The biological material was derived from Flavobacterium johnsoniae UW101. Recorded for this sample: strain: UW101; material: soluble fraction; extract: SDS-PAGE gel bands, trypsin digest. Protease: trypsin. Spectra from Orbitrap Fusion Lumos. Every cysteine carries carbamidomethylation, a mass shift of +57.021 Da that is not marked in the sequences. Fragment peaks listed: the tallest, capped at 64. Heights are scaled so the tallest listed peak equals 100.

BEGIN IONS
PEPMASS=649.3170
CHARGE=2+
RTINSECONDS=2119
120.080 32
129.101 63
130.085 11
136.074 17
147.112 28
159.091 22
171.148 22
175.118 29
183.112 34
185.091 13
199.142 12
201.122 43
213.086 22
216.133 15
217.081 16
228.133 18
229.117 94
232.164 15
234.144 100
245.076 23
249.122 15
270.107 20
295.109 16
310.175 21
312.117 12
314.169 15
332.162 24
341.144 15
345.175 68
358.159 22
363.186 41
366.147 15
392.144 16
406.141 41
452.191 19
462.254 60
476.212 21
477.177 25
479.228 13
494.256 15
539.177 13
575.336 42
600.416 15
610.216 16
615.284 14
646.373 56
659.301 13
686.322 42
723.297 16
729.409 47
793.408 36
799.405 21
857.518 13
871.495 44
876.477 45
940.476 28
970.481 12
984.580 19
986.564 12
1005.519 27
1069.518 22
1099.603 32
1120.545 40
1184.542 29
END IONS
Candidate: IN[+0.9840]EFM[+15.9949]ALVESK, firm, 99%
Chemical formula: C57H92N12O20S | Calculated mass: 1296.6272 Da | Matched intensity: 63% | Bond coverage: 10 of 10 | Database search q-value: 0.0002 | Protein: Glutamate dehydrogenase (Fjoh_0708, A5FM33) | Protein positions: 5-15 | Precursor neutral mass: 1296.619 Da | Residues the ladder does not order: none
Identified fragments:
y2+ 234.144
b2+ 229.117
y3-H2O+ 345.175
y1-H2O+ 129.101
y4+ 462.254
y6+ 646.373
y7-CH4SO+ 729.409
y8-CH4SO+ 876.477
a2+ 201.122
y5+ 575.336
y3+ 363.186
y10-CH4SO+ 1120.545
y7+ 793.408
F immonium 120.080
y10+ 1184.542
y1+ 147.112
y8+ 940.476
y9-CH4SO+ 1005.519
internal M[+15.9949]AL 332.162
internal N[+0.9840]E 245.076
b3+ 358.159
y9+ 1069.518
internal ES 217.081
b6+ 723.297
internal FM[+15.9949] 295.109
internal N[+0.9840]EF 392.144
y2-H2O+ 216.133
internal FM[+15.9949]A 366.147
b6-CH4SO+ 659.301
internal N[+0.9840]EFM[+15.9949] 539.177
internal FM[+15.9949]AL 479.228
y1-NH3+ 130.085